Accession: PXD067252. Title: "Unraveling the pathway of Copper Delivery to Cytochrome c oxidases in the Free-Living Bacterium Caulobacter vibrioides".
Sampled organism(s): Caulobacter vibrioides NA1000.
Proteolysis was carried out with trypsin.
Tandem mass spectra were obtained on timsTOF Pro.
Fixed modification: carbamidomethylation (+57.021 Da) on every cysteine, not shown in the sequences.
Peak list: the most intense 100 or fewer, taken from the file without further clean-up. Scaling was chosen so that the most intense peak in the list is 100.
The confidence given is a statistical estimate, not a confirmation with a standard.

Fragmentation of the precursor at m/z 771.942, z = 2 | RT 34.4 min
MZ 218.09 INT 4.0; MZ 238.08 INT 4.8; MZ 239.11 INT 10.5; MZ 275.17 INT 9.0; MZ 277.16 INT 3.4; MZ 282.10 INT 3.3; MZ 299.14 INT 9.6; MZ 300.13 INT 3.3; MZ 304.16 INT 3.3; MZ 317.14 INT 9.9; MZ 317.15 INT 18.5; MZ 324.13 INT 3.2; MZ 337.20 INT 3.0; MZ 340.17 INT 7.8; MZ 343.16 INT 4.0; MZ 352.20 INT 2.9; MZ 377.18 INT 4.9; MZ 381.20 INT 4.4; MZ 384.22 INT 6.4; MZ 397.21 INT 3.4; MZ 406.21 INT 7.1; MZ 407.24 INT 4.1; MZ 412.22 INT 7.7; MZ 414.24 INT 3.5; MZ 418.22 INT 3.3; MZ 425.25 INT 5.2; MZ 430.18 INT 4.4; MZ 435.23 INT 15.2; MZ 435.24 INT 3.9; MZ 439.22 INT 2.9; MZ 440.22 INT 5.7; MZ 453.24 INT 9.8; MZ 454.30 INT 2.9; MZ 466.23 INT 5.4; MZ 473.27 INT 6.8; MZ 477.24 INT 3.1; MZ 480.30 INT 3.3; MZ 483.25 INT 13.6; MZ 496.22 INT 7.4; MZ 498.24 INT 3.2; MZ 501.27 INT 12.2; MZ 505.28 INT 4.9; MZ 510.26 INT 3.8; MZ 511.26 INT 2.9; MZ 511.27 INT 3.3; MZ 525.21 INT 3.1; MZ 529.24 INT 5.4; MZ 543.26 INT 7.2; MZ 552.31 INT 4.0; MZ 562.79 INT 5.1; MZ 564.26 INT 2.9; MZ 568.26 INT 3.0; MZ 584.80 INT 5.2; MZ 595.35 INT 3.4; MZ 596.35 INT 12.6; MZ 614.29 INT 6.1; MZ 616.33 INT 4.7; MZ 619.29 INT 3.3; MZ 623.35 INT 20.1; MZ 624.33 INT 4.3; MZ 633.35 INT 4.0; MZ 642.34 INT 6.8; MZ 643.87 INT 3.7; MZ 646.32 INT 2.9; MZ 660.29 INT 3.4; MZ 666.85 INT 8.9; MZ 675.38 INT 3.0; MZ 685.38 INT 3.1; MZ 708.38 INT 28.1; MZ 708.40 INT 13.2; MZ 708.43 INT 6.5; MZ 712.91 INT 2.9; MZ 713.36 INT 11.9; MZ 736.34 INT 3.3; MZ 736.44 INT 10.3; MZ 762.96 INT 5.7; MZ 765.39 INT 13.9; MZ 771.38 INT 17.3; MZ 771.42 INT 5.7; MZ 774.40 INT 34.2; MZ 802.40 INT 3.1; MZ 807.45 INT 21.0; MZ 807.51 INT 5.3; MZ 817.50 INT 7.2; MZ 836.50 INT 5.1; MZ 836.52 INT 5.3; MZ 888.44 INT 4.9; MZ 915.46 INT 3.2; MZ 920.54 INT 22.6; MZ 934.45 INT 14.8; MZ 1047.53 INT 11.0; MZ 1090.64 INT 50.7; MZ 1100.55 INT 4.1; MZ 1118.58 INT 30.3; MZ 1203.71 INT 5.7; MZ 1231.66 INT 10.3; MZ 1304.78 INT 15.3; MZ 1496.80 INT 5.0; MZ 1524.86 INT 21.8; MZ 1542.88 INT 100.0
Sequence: THTIGLIVPLGHER - 99%
Matched intensity: 40%; Backbone bonds with an ion: 9 of 13; Protein's organism: Caulobacter vibrioides; Observed mass: 1541.869 Da
What each peak is: precursor at 1542.88 | y10 at 1090.64 | y6 at 708.38 | y8 at 920.54 | y7 at 807.45 | b6 at 623.35 | y12 at 1304.78 | b4-H2O at 435.23 | b2 at 239.11 | b7 at 736.44 | b4 at 453.24 | b3 at 340.17 | b8-H2O at 817.50 | y11 at 1203.71 | a4 at 425.25 | b5 at 510.26 | y12-H2O^2 at 643.87 | a6 at 595.35 | y2 at 304.16 | int. GHE at 324.13 | y4 at 498.24 | y13-NH3^2 at 712.91